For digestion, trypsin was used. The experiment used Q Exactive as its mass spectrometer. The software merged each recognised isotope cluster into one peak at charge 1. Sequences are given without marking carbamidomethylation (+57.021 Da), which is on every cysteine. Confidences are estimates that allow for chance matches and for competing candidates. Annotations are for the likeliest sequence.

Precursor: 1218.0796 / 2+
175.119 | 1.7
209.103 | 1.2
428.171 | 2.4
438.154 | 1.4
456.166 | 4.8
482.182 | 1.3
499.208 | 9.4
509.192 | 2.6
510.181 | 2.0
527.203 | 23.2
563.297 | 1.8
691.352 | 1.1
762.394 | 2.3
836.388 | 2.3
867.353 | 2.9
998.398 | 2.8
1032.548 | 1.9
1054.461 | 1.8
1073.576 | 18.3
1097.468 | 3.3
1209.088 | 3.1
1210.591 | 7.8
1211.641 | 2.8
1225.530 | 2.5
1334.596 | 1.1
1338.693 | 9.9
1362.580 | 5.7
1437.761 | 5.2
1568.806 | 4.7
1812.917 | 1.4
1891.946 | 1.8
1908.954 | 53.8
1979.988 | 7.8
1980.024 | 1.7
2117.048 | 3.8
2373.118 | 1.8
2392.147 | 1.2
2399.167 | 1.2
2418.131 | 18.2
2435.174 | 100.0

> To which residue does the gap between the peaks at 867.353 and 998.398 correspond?
Delta = 131.045; match: methionine (M) (residue mass 131.040).

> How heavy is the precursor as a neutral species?
In daltons, 2434.145, from (m/z − 1.00728) × 2.

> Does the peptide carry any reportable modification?
No, there is none to report.

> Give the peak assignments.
{"175.119": "y1", "563.297": "y5", "691.352": "y6", "762.394": "y7", "1073.576": "y10", "1338.693": "y13", "1437.761": "y14", "1568.806": "y15", "1908.954": "y18", "1979.988": "y19", "2117.048": "y20", "456.166": "b4", "527.203": "b5", "867.353": "b8", "998.398": "b9", "1097.468": "b10", "1225.530": "b12", "1362.580": "b13", "438.154": "b4-H2O", "509.192": "b5-H2O", "428.171": "a4", "499.208": "a5", "209.103": "int HA"}

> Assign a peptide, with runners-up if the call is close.
CGTHAPGWMVGAHPTLAQGMVTR
Probability correct: 99%
Could also be: none close

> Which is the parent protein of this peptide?
UMOD/GP2/OIT3-like D8C domain-containing protein (NEMVEDRAFT_v1g239785, A7RPI3), residues 101 to 123; the same sequence is also encoded elsewhere (other genes: 1).

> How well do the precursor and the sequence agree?
Error in ppm: -0.4 (calculated m/z 1218.0801).

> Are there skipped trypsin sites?
No missed cleavages.